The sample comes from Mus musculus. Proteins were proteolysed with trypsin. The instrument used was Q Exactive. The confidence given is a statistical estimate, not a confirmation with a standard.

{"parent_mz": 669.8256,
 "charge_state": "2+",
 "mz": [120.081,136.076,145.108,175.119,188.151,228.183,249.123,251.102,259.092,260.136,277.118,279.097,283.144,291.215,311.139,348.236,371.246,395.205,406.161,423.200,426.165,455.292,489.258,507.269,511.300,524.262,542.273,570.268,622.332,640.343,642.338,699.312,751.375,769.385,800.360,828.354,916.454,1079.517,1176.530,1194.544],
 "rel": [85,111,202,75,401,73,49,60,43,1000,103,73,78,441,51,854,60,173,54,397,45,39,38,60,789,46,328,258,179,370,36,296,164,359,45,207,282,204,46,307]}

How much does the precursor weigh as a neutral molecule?
By the relation M = (m/z − 1.00728) × 2, M is 1337.637 Da.

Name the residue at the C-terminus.
Lysine, i.e. K.

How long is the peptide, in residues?
Peptide length = 8 residues.

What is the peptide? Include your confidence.
(itraq4)-DYFEEYGK(itraq4)
Confidence in the match: high

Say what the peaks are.
120.081 (imm. F), 136.076 (imm. Y), 145.108 (whole tag), 249.123 (internal FE-CO), 259.092 (internal EE), 260.136 (b1), 277.118 (internal FE), 283.144 (internal YF-CO), 291.215 (y1), 311.139 (internal YF), 348.236 (y2), 395.205 (a2), 406.161 (internal FEE), 423.200 (b2), 511.300 (y3), 542.273 (a3), 570.268 (b3), 622.332 (y4-H2O), 640.343 (y4), 699.312 (b4), 751.375 (y5-H2O), 769.385 (y5), 800.360 (a5), 828.354 (b5), 916.454 (y6), 1079.517 (y7)

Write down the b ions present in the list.
b1, b2, b3, b4 and b5.